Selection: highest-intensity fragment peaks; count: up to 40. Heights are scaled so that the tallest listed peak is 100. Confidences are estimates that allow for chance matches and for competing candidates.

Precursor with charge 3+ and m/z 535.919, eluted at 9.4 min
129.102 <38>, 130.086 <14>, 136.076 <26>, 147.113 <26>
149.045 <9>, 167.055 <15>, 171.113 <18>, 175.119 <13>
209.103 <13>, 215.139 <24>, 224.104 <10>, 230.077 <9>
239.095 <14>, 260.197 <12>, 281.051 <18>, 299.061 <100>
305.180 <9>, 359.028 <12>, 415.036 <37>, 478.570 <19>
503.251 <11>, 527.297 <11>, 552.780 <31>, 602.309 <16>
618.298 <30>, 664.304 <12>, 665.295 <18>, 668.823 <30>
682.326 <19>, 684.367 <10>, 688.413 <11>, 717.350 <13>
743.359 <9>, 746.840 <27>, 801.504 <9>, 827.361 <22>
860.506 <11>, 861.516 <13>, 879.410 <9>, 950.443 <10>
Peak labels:
y1 +K 147.113
y2 +L 260.197
y9 2+ 552.780
y10 2+ +M 618.298
y11 2+ +T 668.823
y12 2+ +P 717.350
y12 3+ 478.570
y1-H2O 129.102
y1-NH3 130.086
y6-NH3 743.359
Possible identities:
- DGPTMSEKQQDELK, probability 0.90
Modifications: none; Chemical formula: C65H108N18O27S; Intensity explained: 29%; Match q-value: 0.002; Neutral mass: 1604.735 Da

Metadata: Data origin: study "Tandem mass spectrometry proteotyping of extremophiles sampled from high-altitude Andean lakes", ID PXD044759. The digesting enzyme was trypsin. Instrument: Q Exactive HF.